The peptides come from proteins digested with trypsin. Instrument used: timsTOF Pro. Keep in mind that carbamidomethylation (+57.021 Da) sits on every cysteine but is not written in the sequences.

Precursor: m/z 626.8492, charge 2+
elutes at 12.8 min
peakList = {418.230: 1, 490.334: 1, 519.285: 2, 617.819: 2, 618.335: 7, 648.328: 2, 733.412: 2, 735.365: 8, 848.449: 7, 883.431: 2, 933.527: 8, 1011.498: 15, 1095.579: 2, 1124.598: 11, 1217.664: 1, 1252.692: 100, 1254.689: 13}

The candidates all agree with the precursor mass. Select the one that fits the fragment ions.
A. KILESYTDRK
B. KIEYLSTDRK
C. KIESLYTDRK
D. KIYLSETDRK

D

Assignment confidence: confident, 99%
Ion assignments:
| m/z | ion |
|---|---|
| 519.285 | y4 |
| 648.328 | y5 |
| 735.365 | y6 |
| 848.449 | y7 |
| 1011.498 | y8 |
| 1124.598 | y9 |
| 418.230 | b7++ |
| 618.335 | prec-NH3++ |
| 1252.692 | prec |